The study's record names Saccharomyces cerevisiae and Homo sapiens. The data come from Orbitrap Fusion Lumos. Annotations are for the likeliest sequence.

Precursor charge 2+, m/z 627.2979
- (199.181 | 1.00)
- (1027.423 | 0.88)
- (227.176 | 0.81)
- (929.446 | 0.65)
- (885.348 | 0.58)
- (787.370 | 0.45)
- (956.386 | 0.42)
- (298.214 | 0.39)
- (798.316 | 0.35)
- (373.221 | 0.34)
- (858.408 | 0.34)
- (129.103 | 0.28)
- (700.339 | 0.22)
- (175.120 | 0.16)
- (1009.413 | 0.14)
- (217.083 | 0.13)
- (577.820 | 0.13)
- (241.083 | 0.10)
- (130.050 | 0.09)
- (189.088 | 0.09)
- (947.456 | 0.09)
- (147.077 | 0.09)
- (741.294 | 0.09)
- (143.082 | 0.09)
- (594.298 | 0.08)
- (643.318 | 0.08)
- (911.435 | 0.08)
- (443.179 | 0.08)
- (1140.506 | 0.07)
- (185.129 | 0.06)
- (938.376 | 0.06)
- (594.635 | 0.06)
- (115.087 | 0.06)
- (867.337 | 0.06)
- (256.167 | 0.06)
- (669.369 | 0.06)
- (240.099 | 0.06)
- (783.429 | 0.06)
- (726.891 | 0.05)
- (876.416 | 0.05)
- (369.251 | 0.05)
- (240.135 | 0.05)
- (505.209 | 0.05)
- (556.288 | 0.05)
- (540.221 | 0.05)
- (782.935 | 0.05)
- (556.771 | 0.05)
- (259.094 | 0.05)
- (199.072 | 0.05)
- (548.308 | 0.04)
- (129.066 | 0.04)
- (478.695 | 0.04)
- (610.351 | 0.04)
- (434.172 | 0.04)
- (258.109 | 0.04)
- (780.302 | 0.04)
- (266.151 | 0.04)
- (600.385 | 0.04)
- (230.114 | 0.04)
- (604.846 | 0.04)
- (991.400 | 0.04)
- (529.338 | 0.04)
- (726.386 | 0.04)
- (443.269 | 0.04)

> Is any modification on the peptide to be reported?
Yes. On the peptide: phosphorylation on S9.

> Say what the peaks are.
| m/z | ion |
|---|---|
| 199.181 | a2 |
| 1027.423 | y10 |
| 227.176 | b2 |
| 929.446 | y10-H3PO4 |
| 885.348 | y8 |
| 787.370 | y8-H3PO4 |
| 956.386 | y9 |
| 298.214 | b3 |
| 798.316 | y7 |
| 373.221 | y3 |
| 858.408 | y9-H3PO4 |
| 700.339 | y7-H3PO4 |
| 175.120 | y1 |
| 1009.413 | y10-H2O |
| 741.294 | y6 |
| 143.082 | int. AA |
| 643.318 | y6-H3PO4 |
| 443.179 | y8^2 |
| 1140.506 | y11 |
| 185.129 | int. LA |
| 938.376 | y9-H2O |
| 115.087 | int. AA-CO |
| 867.337 | y8-H2O |
| 256.167 | int. LAA |
| 369.251 | b4 |
| 505.209 | y10-H2O^2 |
| 556.288 | y5-H3PO4 |
| 540.221 | y4 |
| 478.695 | y9^2 |
| 434.172 | y8-H2O^2 |
| 780.302 | y7-H2O |
| 230.114 | int. AAS |

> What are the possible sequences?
{"LLAASGSNS(+79.97)PTR": 0.98}

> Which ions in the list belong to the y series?
y1, y3, y4, y6, y7, y8, y9, y10 and y11.